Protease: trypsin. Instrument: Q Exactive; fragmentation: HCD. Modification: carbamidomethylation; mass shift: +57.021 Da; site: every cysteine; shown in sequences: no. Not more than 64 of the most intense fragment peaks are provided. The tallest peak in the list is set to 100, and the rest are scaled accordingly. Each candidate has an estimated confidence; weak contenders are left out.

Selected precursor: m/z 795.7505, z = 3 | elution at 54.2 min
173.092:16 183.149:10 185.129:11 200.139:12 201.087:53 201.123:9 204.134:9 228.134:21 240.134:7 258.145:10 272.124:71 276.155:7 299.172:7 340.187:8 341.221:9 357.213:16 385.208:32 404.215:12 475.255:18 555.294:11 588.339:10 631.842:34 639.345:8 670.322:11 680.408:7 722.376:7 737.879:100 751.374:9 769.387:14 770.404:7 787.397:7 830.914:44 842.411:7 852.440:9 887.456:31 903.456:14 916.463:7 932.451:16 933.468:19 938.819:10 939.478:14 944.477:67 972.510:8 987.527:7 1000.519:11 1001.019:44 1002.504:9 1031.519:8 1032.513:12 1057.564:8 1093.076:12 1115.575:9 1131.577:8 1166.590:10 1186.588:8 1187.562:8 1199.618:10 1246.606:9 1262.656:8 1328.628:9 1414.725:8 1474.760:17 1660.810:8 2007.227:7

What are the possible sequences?
AEALINIADPDFREELIAGAEK - secure, 99%

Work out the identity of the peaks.
737.879 y13²⁺, 272.124 b3, 944.477 y17²⁺, 201.087 b2, 830.914 y15²⁺, 1001.019 y18²⁺, 631.842 y11²⁺, 385.208 b4, 887.456 y16²⁺, 228.134 IN internal, 475.255 y5, 1474.760 y13, 173.092 a2, 357.213 a4, 769.387 b14-H2O²⁺, 1093.076 y20²⁺, 404.215 y4, 200.139 IN-CO internal, 185.129 AL internal, 258.145 y2-H2O, 588.339 y6, 341.221 LIN internal, 1660.810 y15, 1057.564 y19²⁺, 276.155 y2, 299.172 NIA internal

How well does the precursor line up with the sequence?
theoretical_mz=795.7481; error=+3.1 ppm.

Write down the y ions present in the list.
y2, y4, y5, y6, y11, y13, y15, y16, y17, y18, y19 and y20.